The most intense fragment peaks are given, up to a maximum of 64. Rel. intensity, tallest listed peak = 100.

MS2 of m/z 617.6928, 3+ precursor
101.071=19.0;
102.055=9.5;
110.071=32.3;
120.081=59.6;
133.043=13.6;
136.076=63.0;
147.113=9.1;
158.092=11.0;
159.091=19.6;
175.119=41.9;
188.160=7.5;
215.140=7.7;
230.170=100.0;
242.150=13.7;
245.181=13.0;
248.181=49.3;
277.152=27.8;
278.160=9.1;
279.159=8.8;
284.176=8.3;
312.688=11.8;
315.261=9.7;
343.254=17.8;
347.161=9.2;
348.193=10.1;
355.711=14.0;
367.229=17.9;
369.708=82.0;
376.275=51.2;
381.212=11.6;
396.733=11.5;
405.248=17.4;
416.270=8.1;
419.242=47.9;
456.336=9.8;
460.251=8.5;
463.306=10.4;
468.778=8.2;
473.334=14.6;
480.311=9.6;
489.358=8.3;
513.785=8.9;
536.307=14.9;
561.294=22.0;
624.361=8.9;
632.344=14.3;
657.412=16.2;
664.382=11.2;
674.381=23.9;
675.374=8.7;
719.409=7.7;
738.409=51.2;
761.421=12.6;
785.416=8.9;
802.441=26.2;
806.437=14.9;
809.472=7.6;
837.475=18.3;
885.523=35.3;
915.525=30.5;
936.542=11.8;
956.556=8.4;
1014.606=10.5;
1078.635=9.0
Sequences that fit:
#1 (tmt)-HLSGNVVLQLTLGDR	confident, 99%
Mods: a TMT 6/10/11-plex tag on the N-terminus
Formula: C78[13C]4H140N23[15N]O24
Theoretical neutral mass: 1850.0577 Da
Share of listed intensity explained: 48%
Bond coverage: 13 of 14
Observed mass: 1850.057 Da
Residues whose order the peaks leave open: G13-D14
Assignments:
175.119 y1 +R
347.161 y3 +GD
460.251 y4 +L
561.294 y5 +T
674.381 y6 +L
802.441 y7 +Q
915.525 y8 +L
1014.606 y9 +V
367.229 b1 +(tmt)-H
480.311 b2 +L
284.176 b3++ +S
624.361 b4 +G
312.688 b4++
738.409 b5 +N
369.708 b5++
837.475 b6 +V
419.242 b6++
936.542 b7 +V
468.778 b7++
158.092 y1-NH3
785.416 y7-NH3
101.071 Imm-Q
110.071 Imm-H
230.170 tag ion

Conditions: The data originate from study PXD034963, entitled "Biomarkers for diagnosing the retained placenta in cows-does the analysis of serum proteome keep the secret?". The biological source of the sample is Bos taurus. Experimental condition: material: serum; time: 12-24 h after calving; mixed groups: retained placenta and physiologic puerperium samples plus pooled internal standard. The protease here was trypsin. Recorded on Q Exactive.